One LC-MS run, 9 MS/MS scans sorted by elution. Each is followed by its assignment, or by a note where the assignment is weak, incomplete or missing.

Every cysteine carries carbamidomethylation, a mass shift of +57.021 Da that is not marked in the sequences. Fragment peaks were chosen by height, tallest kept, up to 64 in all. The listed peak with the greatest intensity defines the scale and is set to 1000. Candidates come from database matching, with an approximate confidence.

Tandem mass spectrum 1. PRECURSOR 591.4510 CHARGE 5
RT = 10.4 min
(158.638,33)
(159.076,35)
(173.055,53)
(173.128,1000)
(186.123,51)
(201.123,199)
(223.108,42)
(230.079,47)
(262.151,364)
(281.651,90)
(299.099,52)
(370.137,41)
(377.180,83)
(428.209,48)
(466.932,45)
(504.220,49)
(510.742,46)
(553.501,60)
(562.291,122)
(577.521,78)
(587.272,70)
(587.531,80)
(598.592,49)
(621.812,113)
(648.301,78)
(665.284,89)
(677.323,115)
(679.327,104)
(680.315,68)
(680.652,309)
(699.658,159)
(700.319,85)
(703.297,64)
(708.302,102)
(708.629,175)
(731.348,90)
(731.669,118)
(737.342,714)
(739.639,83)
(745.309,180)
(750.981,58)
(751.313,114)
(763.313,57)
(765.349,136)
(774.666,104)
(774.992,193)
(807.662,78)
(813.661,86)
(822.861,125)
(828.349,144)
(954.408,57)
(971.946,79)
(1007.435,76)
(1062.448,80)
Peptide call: SLN[+0.9840]GGSDAQESNHPQHNGDSNEDGKDSR, low; or SLNGGSDAQESN[+0.9840]HPQHNGDSNEDGKDSR, very low
What each peak is for the leading candidate:
173.128	a2
262.151	y2
201.123	b2
828.349	y15^2+
562.291	y5
677.323	y6
751.313	y20^3+ iso1
774.666	y21^3+
708.302	y19^3+
281.651	y5^2+
665.284	y18^3+
377.180	y3
1007.435	y9
703.297	b8
750.981	y20^3+
504.220	y9^2+
230.079	internal-N[+0.9840]GG

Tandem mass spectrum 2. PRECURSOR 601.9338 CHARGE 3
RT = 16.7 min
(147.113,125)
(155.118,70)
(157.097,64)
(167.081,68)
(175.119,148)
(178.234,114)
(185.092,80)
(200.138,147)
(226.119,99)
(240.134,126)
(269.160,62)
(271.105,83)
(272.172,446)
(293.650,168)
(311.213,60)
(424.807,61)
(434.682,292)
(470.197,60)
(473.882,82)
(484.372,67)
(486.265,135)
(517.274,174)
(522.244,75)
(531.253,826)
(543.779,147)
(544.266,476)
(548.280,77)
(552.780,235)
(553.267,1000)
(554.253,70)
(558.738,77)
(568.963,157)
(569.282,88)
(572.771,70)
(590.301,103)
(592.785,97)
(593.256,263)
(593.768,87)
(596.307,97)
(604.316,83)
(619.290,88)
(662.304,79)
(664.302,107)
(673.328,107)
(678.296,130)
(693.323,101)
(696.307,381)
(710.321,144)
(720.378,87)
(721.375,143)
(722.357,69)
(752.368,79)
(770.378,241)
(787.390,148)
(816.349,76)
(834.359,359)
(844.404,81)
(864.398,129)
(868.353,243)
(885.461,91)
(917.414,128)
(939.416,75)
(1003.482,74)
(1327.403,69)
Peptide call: AGGGGGAGGPGPAAPSS[+79.9663]PSSAR with an M+1 precursor, medium; or AGGGGGAGGPGPAAPS[+79.9663]SPSSAR with an M+1 precursor, very low
What each peak is for the leading candidate:
696.307	b11
434.682	y8^2+
868.353	y8
770.378	y8-H3PO4
517.274	y5
293.650	y6-H3PO4^2+
175.119	y1
678.296	b11-H2O
864.398	b13
917.414	b14-H2O
240.134	internal-PAA
673.328	y7-H3PO4
226.119	internal-GPA
554.253	y11^2+
470.197	y9^2+

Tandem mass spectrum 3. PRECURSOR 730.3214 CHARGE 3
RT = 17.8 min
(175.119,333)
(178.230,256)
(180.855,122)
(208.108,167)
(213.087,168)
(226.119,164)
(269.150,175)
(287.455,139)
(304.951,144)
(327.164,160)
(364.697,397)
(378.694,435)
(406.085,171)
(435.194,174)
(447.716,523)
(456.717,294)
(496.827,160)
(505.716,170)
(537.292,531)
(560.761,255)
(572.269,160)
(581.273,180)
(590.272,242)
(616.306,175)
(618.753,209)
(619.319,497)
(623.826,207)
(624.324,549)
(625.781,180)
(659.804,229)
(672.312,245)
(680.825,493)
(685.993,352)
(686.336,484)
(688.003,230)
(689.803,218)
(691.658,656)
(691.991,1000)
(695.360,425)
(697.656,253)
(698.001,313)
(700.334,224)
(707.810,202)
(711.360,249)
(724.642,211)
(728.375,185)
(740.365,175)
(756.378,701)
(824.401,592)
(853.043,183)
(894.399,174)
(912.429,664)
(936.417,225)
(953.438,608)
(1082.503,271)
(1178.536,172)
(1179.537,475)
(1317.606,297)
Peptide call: FRVSEHSS[+79.9663]PEEEASPHQR, medium; or FRVSEHS[+79.9663]SPEEEASPHQR, very low
What each peak is for the leading candidate:
756.378	b6
912.429	b8-H3PO4
953.438	y8
824.401	y7
624.324	y5
537.292	y4
619.319	b5
1179.537	y10
378.694	b6^2+
695.360	y6
175.119	y1
456.717	b8-H3PO4^2+
1082.503	y9
697.656	parent-H3PO4^3+
590.272	y10^2+
936.417	y8-NH3
724.642	parent-NH3^3+
618.753	b10^2+
581.273	y10-H2O^2+
269.150	y4^2+
894.399	y16-H3PO4^2+
505.716	b8^2+

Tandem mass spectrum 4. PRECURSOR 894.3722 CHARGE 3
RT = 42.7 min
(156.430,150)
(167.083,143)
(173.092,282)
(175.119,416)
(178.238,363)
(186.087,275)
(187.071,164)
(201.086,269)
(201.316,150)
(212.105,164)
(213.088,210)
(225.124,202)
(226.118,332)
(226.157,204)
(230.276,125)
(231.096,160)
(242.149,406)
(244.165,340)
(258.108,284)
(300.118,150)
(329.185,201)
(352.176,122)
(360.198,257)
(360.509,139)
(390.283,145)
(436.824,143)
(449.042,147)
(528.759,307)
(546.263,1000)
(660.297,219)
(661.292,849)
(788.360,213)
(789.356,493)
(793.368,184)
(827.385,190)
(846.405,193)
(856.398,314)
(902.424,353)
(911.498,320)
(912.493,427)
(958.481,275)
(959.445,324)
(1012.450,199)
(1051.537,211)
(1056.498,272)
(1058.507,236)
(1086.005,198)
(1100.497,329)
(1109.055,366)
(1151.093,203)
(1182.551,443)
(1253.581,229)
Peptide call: LQSTEFSPS[+79.9663]GS[+79.9663]EAGSPGLQN[+0.9840]GEGQR, fairly high
What each peak is:
546.263	y5
661.292	y6
789.356	y7
1182.551	y12-H2O
175.119	y1
242.149	b2
902.424	y8
959.445	y9
528.759	y10^2+
258.108	internal-EAG
173.092	internal-EA-CO
186.087	internal-GQ
1056.498	y10
201.086	internal-EA
360.198	y3
1253.581	y13-H2O
213.088	internal-TE-H2O
225.124	b2-NH3
329.185	b3
793.368	b7
187.071	internal-GE
231.096	internal-TE

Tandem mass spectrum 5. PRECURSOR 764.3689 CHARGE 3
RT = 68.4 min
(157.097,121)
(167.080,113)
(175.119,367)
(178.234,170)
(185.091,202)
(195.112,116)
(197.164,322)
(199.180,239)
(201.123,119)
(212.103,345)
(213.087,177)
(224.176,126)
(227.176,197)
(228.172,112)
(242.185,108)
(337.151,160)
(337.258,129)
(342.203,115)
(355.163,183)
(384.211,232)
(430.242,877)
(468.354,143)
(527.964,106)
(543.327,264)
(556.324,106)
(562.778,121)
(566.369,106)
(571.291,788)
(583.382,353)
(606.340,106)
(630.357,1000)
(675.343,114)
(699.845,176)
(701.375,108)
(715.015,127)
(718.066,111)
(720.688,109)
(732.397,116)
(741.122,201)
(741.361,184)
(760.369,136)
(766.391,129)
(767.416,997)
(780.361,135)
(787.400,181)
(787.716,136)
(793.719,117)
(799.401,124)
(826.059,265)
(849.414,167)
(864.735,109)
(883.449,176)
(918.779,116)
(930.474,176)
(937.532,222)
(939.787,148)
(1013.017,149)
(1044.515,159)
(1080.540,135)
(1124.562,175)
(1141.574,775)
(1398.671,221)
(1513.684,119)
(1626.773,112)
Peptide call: ST[+79.9663]PTKALNGAEPNYHSLPSAR, low; or S[+79.9663]TPTKALNGAEPNYHSLPSAR, very low; or STPT[+79.9663]KALNGAEPNYHSLPSAR, very low
What each peak is for the leading candidate:
630.357	y6
767.416	y7
430.242	y4
571.291	y10^2+
1141.574	y10
175.119	y1
212.103	internal-PN
543.327	y5
384.211	y7^2+
1398.671	y13
185.091	internal-PS
355.163	internal-GAEP
930.474	y8
699.845	y13^2+
1124.562	y10-NH3
1044.515	y9
157.097	internal-PS-CO
562.778	y10-NH3^2+
201.123	internal-SL
167.080	internal-PS-H2O

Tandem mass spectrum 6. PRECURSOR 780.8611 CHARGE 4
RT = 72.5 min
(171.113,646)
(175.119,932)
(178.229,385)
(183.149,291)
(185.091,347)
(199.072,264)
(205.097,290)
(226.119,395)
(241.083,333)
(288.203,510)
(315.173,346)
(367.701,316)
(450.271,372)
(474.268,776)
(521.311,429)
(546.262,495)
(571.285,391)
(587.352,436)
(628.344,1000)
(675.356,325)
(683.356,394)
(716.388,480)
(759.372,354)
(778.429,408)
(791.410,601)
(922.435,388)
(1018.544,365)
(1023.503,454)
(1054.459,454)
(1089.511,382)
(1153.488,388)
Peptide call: AVQHLQTIS[+79.9663]NLSENQASEEEDELGELR with an M+1 precursor, low; or AVQHLQTISNLS[+79.9663]ENQASEEEDELGELR with an M+1 precursor, very low; or AVQHLQTISNLSENQAS[+79.9663]EEEDELGELR with an M+1 precursor, very low; or AVQHLQT[+79.9663]ISNLSENQASEEEDELGELR with an M+1 precursor, very low
What each peak is for the leading candidate:
175.119	y1
474.268	y4
171.113	b2
288.203	y2
716.388	y6
587.352	y5
778.429	b7
1089.511	y9

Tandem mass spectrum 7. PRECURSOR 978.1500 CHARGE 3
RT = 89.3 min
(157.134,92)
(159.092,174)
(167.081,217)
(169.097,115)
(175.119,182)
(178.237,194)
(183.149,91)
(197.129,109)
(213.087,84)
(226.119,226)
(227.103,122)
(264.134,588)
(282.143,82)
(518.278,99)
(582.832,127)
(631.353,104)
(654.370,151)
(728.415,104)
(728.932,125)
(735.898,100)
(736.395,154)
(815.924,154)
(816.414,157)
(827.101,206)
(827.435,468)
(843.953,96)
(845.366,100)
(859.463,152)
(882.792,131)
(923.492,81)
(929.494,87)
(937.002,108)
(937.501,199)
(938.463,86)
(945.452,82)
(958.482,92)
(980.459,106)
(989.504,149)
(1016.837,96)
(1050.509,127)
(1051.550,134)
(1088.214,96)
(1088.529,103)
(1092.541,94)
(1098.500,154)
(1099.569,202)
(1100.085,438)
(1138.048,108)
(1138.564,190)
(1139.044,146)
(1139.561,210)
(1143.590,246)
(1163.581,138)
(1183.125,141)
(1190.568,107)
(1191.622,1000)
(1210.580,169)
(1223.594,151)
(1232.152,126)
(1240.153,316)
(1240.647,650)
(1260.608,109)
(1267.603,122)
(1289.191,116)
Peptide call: STS[+79.9663]PPPSPEVWAESRTLGIISQASTPR with an M+1 precursor, very low; or S[+79.9663]TSPPPSPEVWAESRTLGIISQASTPR with an M+1 precursor, very low; or ST[+79.9663]SPPPSPEVWAESRTLGIISQASTPR with an M+1 precursor, very low
What each peak is for the leading candidate:
1191.622	y22^2+
1240.647	y23^2+ iso1
264.134	internal-PPS-H2O
1240.153	y23^2+
1099.569	y20^2+
937.501	y17^2+ iso1
175.119	y1
159.092	imm W
859.463	y8
1183.125	y22-NH3^2+
937.002	y17^2+
980.459	b18^2+
843.953	y16^2+
282.143	internal-PPS

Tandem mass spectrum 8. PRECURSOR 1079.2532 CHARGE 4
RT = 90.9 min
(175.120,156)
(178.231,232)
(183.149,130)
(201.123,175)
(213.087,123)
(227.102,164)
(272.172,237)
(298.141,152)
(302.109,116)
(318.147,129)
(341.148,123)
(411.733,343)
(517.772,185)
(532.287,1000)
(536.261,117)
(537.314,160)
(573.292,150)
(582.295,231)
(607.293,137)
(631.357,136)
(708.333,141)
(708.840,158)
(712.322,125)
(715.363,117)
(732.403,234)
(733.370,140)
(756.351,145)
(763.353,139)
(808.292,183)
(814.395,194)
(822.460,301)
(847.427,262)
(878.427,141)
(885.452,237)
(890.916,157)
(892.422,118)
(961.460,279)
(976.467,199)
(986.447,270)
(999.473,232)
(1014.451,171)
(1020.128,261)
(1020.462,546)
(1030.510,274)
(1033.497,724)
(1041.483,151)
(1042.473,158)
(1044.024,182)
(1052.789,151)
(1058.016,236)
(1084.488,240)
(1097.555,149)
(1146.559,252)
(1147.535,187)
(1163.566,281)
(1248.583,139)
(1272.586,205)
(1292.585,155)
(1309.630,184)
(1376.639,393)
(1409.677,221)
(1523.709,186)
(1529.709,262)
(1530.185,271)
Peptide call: DSILHLHS[+79.9663]PTQVDSGITDNGGGTLDVNIDDIGEDTVPYPR with an M+1 precursor, low; or DS[+79.9663]ILHLHSPTQVDSGITDNGGGTLDVNIDDIGEDTVPYPR with an M+1 precursor, very low
What each peak is for the leading candidate:
532.287	y4
1033.497	y9
1376.639	y12
847.427	y7
1084.488	b20^2+
272.172	y2
885.452	b8-H3PO4
732.403	y6
976.467	y8
1523.709	b13
890.916	b16^2+
175.120	y1
1292.585	b11-NH3
298.141	b3-H2O
1248.583	b24^2+
631.357	y5

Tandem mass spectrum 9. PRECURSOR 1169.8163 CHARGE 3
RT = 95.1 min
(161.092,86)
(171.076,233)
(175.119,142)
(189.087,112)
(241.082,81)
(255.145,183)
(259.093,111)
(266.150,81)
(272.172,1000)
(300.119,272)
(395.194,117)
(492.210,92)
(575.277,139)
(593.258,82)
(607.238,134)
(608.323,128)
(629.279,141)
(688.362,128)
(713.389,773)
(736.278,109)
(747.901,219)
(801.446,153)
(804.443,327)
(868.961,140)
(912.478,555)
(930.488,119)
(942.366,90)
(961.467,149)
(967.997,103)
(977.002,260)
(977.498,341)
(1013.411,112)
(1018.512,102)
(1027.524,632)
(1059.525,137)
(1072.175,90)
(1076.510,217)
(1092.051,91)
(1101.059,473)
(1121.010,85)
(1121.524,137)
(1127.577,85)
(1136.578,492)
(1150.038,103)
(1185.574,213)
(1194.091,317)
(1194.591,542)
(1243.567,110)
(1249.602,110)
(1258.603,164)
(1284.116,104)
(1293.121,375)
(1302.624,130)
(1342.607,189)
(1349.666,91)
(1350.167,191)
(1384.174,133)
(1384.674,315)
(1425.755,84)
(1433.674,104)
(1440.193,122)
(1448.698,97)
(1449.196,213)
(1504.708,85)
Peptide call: STEES[+79.9663]LS[+79.9663]EDAFTESELS[+79.9663]PIREELLSSEPR, medium; or S[+79.9663]TEESLS[+79.9663]EDAFTESELS[+79.9663]PIREELLSSEPR, very low; or ST[+79.9663]EESLS[+79.9663]EDAFTESELS[+79.9663]PIREELLSSEPR, very low
What each peak is for the leading candidate:
272.172	y2
713.389	y12^2+
1027.524	y18-H3PO4^2+
912.478	y8-H2O
1194.591	y21-H3PO4^2+ iso1
1136.578	y20-H3PO4^2+
1101.059	y19-H3PO4^2+
977.498	y17-H3PO4^2+ iso1
804.443	y14-H3PO4^2+
1194.091	y21-H3PO4^2+
300.119	b3-H2O
977.002	y17-H3PO4^2+
171.076	b2-H2O
747.901	y13-H3PO4^2+
1076.510	y18^2+
1185.574	y20^2+
255.145	y2-NH3
1258.603	y22-H3PO4^2+
801.446	y7
961.467	y16^2+
175.119	y1
629.279	b6-H3PO4
868.961	y15-H3PO4^2+
575.277	y5
1059.525	y9
608.323	y10^2+
688.362	y6
930.488	y8
189.087	b2
259.093	internal-EE
1150.038	y19^2+
161.092	a2
1425.755	y12
241.082	internal-EE-H2O

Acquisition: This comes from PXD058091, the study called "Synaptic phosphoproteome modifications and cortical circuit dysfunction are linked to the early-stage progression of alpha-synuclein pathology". The biological source of the sample is Mus musculus. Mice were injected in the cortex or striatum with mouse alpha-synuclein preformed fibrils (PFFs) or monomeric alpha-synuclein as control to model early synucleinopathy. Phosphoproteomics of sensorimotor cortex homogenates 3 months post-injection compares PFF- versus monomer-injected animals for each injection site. Experimental condition: strain: C57; material: sensorimotor cortex homogenate; treatment: alpha-synuclein preformed fibrils; time: 3 months post-injection; extract: phosphopeptide enrichment (PolyMAC). Enzyme used for proteolysis: trypsin. MS/MS on Orbitrap Fusion Lumos, fragmentation by HCD.